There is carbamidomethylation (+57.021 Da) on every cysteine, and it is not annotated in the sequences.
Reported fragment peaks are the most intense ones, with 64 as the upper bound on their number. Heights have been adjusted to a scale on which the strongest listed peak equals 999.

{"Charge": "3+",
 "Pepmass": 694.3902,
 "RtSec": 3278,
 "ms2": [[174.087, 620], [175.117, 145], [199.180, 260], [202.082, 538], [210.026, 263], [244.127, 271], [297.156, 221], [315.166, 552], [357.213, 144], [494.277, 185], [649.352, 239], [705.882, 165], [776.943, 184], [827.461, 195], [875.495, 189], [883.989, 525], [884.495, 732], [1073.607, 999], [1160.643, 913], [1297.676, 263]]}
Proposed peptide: NSIITAALHSPFNLNLLSR, 99%
PTMs: none
Chemical formula: C93H153N27O27
Theoretical neutral mass: 2080.1429 Da
Mass error: +2.8 ppm
Backbone bonds with an ion: 9 of 18
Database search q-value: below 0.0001
From protein: Glycosyl transferase (RAM_01175, A0A9R0U5N7)
Observed mass: 2080.149 Da
Peak labels: a2 174.087, y1 175.117, b2 202.082, internal TAA 244.127, b3-H2O 297.156, b3 315.166, internal ITAA 357.213, y11²⁺ 649.352, y12²⁺ 705.882, y14²⁺ 776.943, y15²⁺ 827.461, y16-NH3²⁺ 875.495, y16²⁺ 883.989, y16²⁺ M+1 884.495, y9 1073.607, y10 1160.643, y11 1297.676

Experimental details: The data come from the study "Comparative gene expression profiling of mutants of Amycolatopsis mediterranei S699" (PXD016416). This sample is of Amycolatopsis mediterranei S699 origin. Sample conditions: material: cells. Proteins were proteolysed with trypsin. Instrument = Q Exactive.